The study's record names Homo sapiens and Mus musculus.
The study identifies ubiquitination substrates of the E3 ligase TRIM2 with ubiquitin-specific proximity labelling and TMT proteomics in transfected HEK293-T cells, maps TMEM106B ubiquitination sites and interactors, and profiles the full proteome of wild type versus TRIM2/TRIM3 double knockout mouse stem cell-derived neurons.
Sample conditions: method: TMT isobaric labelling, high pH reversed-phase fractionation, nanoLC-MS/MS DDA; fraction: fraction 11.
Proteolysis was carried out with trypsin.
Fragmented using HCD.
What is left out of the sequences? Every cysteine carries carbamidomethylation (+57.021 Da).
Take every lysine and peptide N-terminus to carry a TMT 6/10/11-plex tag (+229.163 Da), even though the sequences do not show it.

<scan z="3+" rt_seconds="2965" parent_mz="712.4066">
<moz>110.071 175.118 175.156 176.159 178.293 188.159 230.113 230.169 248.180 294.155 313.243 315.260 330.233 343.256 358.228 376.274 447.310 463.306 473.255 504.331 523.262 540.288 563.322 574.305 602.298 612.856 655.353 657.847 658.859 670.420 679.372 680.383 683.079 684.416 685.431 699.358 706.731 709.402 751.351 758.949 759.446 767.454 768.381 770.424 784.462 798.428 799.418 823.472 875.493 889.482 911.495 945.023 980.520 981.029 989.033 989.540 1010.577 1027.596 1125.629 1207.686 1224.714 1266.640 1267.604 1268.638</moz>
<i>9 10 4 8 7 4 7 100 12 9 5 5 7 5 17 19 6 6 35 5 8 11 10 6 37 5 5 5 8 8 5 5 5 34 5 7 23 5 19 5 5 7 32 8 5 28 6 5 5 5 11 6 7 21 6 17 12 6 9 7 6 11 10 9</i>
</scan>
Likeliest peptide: QDEPVIVKPMPGRPN
Conf.: confident
Mods: only the fixed ones
Formula: C89[13C]8H161N23[15N]2O26S
Matched intensity: 65%
Bonds covered: 11 of 14
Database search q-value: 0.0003
From protein: Transport and Golgi organization protein 1 homolog (Mia3, Q8BI84)
Protein's organism: Mus musculus
Specificity: one end was not made by the enzyme
Peak assignments: 230.113 y2+, 230.169 whole tag, 330.233 a1+, 358.228 b1+, 473.255 b2+, 523.262 y5-NH3+, 540.288 y5+, 563.322 y8++, 574.305 a3+, 602.298 b3+, 612.856 y9++, 684.416 b8++, 699.358 b4+, 706.731 p-NH3+++, 751.351 y7-NH3+, 758.949 y12-NH3++, 759.446 y12-NH3++ 13C, 767.454 y12++, 768.381 y7+, 770.424 a5+, 798.428 b5+, 823.472 y13-NH3++, 875.493 b12++, 889.482 y14++, 911.495 b6+, 945.023 b13-NH3++, 1010.577 b7+, 1125.629 y8+, 1207.686 y9-NH3+, 1224.714 y9+